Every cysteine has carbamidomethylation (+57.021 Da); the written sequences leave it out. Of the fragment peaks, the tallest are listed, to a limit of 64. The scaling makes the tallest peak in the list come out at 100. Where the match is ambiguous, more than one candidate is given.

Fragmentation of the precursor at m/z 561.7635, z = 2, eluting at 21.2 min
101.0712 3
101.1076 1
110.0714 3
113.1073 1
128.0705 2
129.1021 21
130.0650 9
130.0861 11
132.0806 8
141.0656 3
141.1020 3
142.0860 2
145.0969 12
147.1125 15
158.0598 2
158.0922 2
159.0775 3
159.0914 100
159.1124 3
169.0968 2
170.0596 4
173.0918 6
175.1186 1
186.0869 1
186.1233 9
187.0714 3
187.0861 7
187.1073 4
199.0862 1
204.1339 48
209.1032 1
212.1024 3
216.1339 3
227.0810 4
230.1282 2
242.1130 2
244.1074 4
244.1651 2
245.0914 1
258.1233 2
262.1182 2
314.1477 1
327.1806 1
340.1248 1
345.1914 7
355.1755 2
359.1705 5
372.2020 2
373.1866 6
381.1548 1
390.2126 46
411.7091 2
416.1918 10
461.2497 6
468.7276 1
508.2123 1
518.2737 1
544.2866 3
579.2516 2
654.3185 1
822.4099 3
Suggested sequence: GENPASDHAPK
Reliability: 90%
Mods: none
Precursor mass error: +2.0 ppm
Backbone bonds with an ion: 5 of 10
Protein: BMA-HSP-110 (bma-hsp-110, A0A0K0IYH1)
Location: 793-803
Organism: Brugia malayi
Observed mass: 1121.512 Da
Order not shown by the fragments: G1-E2, P4-A5, S6-A9
Marked peaks: Imm-K = 101.1076 | Imm-H = 110.0714 | y1-H2O = 129.1021 | y1-NH3 = 130.0861 | y1 = 147.1125 | a2 = 159.0775 | b2 = 187.0714 | y2 = 244.1651 | y8^2 = 411.7091 | y9^2 = 468.7276 | y6 = 654.3185 | y8 = 822.4099

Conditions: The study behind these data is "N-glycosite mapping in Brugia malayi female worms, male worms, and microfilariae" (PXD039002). The sample comes from Brugia malayi. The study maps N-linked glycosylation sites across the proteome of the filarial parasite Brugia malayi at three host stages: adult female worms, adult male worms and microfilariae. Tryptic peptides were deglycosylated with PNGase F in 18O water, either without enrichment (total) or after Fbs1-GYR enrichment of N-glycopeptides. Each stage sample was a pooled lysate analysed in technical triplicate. The sample: material: microfilariae; time: microfilariae; treatment: PNGase F deglycosylation in 18O water; extract: total tryptic peptides (no enrichment). Proteins were proteolysed with trypsin. The fragmentation method was HCD, and the measurements were made on Q Exactive.